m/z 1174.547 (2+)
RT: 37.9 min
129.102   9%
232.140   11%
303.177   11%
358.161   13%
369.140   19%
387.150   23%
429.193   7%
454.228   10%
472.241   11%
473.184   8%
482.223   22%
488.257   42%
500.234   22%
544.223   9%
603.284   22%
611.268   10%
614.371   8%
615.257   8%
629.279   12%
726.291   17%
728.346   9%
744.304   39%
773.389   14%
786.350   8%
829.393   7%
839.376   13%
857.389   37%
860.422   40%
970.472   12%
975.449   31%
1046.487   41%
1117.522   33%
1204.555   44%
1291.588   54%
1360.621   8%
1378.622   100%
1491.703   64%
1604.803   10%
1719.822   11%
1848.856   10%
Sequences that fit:
- EAADIEDILSSSAADSGIDGQAGR, 99%
Mods: none | Elemental formula: C94H154N28O42 | Share of listed intensity explained: 89% | Backbone bonds with an ion: 17 of 23 | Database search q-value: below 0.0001 | Organism: Akkermansia muciniphila | Neutral mass: 2347.079 Da | Stretches of unproven order: E1-D4, G17-I18, G20-Q21, G23-R24
Matched peaks: 232.140 y(2) | 303.177 y(3) | 488.257 y(5) | 603.284 y(6) | 773.389 y(8) | 860.422 y(9) | 975.449 y(10) | 1046.487 y(11) | 1117.522 y(12) | 1204.555 y(13) | 1291.588 y(14) | 1378.622 y(15) | 1491.703 y(16) | 1719.822 y(18) | 1848.856 y(19) | 387.150 b(4) | 500.234 b(5) | 629.279 b(6) | 744.304 b(7) | 857.389 b(8) | 970.472 b(9) | 369.140 b(4)-H2O | 482.223 b(5)-H2O | 611.268 b(6)-H2O | 726.291 b(7)-H2O | 839.376 b(8)-H2O | 472.241 a(5) | 829.393 a(8) | 358.161 internal DIE

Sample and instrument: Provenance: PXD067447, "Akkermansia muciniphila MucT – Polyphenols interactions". Sample from Akkermansia muciniphila ATCC BAA-835. Conditions of this sample: strain: MucT (ATCC BAA-835); material: cells; medium: basal medium; treatment: vehicle control; time: 21 h. Digestion protease: trypsin. Instrument = Orbitrap Exploris 480; fragmentation = HCD.